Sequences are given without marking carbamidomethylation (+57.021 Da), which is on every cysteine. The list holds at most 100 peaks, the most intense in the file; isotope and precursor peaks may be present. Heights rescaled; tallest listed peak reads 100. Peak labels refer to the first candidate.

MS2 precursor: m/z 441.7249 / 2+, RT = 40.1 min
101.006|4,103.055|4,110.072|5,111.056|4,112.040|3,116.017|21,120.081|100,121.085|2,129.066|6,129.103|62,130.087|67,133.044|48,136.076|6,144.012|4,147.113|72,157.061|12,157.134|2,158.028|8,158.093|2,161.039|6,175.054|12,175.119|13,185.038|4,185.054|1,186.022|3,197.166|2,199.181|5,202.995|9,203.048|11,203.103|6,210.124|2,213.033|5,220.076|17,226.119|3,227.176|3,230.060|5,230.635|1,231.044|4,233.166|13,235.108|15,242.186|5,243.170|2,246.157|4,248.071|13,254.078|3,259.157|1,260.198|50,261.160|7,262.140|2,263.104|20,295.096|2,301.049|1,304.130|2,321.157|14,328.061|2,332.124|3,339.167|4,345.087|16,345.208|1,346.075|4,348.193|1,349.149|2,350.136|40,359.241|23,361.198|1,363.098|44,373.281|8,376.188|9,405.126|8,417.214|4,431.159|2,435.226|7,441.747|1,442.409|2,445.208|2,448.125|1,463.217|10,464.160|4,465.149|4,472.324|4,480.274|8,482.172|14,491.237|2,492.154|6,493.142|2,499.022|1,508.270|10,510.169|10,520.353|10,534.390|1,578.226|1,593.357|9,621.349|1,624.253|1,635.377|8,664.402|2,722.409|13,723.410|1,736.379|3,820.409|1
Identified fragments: 147.113 (y(1)+), 260.198 (y(2)+), 373.281 (y(3)+), 520.353 (y(4)+), 635.377 (y(5)+), 722.409 (y(6)+), 248.071 (b(2)+), 363.098 (b(3)+), 510.169 (b(4)+), 129.103 (y(1)-H2O+), 130.087 (y(1)-NH3+), 242.186 (y(2)-H2O+), 243.170 (y(2)-NH3+), 230.060 (b(2)-H2O+), 345.087 (b(3)-H2O+), 492.154 (b(4)-H2O+), 133.044 (a(1)+), 220.076 (a(2)+), 482.172 (a(4)+), 199.181 (int. IL-CO), 227.176 (int. IL), 233.166 (int. FI-CO), 235.108 (int. DF-CO), 261.160 (int. FI), 263.104 (int. DF), 332.124 (int. SDF-H2O), 350.136 (int. SDF), 376.188 (int. DFI), 463.217 (int. SDFI), 120.081 (Imm-F), 121.085 (Imm-F 13C), 723.410 (y(6)+ 13C)
Top hit: CSDFILK (confidence 0.99)
Mods: only the fixed ones; Elemental formula: C39H63N9O12S; Error: +4.0 ppm; Bond coverage: 6 of 6; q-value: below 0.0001; Order not shown by the fragments: none
Apparently also in the isolation window: RFGFLDK, charge 2, m/z 441.75; its peaks: 262.140 (y(2)+), 361.198 (b(3)+), 508.270 (b(4)+), 621.349 (b(5)+), 736.379 (b(6)+)

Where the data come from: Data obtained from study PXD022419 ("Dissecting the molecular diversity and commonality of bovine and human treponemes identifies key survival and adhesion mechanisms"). Recorded for this sample: material: cell pellet. Proteolytic enzyme: trypsin. Measured on Q Exactive.